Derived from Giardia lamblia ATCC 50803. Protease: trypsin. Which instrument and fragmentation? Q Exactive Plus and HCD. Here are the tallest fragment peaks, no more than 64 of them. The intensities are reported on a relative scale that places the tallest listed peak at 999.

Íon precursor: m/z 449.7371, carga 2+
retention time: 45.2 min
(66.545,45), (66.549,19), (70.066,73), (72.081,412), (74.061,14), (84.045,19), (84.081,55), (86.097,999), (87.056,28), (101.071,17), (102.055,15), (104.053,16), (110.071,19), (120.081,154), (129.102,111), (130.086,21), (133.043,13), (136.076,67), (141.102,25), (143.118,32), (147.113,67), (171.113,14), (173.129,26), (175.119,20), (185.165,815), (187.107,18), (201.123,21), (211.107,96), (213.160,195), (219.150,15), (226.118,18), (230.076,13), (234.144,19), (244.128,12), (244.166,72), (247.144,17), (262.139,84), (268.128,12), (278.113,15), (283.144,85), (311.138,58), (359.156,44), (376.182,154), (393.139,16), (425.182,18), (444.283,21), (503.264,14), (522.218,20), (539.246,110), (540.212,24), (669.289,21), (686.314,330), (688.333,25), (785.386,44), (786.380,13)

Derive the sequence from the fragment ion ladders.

Charge 2+ and m/z 449.7371 put the neutral mass of the precursor at 897.460 Da.

y ladder from the C-terminus, baseline water + proton = 19.018:
y1 147.113: +128.095 = K
y2 262.139: +115.026 = D
y3 376.182: +114.043 = N
y4 539.246: +163.064 = Y
y5 686.314: +147.068 = F
y6 785.386: +99.072 = V
Delta (MH+ - last y): 113.08 = L/I

Sequence matched: LVFYNDK (theoretical mass 897.460 Da). The ladders do not distinguish L from I.

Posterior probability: 99%
Marked peaks: V immonium 72.08 | K-NH3 immonium 84.08 | L/I immonium 86.10 | N immonium 87.06 | F immonium 120.08 | y1-H2O 129.10 | y1-NH3 130.09 | Y immonium 136.08 | y1 147.11 | a2 185.17 | b2 213.16 | int(VF-CO) 219.15 | int(ND) 230.08 | y2-H2O 244.13 | int(VF) 247.14 | y2 262.14 | int(YN) 278.11 | int(FY-CO) 283.14 | int(FY) 311.14 | y3-NH3 359.16 | y3 376.18 | int(YND) 393.14 | int(FYN) 425.18 | y4-NH3 522.22 | y4 539.25 | int(FYND) 540.21 | y5-NH3 669.29 | y5 686.31 | y6 785.39